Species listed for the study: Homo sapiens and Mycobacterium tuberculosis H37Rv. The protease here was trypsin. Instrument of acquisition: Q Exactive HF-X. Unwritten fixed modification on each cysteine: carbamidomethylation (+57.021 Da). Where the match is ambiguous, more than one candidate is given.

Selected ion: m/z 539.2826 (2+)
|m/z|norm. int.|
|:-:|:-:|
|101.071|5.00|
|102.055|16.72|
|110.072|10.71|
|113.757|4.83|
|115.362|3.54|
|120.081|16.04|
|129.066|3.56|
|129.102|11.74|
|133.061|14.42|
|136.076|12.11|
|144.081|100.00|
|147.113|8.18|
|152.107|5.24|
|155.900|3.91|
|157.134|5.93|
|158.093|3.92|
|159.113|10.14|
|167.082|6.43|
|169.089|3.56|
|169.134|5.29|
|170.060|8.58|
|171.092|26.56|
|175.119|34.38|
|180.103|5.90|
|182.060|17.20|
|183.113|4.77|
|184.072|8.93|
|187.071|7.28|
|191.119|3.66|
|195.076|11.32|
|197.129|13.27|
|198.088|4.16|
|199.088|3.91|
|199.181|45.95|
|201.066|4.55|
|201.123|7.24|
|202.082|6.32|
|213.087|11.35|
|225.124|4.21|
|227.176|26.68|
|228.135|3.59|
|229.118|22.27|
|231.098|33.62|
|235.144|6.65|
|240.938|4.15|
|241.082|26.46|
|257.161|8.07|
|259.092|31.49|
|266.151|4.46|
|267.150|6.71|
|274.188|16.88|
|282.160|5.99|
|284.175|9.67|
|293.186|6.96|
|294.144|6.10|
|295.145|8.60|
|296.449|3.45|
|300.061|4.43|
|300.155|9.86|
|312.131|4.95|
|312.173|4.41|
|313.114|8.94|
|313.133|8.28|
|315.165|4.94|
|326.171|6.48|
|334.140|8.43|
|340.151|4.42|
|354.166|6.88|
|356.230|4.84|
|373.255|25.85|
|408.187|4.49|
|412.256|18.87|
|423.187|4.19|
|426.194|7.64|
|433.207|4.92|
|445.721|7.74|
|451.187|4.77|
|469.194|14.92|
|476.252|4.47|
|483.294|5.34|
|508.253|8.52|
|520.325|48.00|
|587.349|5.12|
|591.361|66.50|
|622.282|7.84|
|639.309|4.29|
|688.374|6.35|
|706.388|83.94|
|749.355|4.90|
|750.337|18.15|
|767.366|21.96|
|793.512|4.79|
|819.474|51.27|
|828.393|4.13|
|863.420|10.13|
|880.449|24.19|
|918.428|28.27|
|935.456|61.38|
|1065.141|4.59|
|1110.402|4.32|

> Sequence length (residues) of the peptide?
Number of residues: 9.

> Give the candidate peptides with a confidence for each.
EELDAFVVR
P(correct): 99%

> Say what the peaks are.
102.055 = a1, 120.081 = Imm-F, 158.093 = y1-NH3, 175.119 = y1, 231.098 = a2, 241.082 = b2-H2O, 257.161 = y2-NH3, 259.092 = b2, 274.188 = y2, 300.155 = int LDA, 334.140 = int DAF, 354.166 = b3-H2O, 356.230 = y3-NH3, 373.255 = y3, 433.207 = int DAFV, 469.194 = b4-H2O, 520.325 = y4, 591.361 = y5, 688.374 = y6-H2O, 706.388 = y6, 819.474 = y7

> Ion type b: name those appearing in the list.
b2.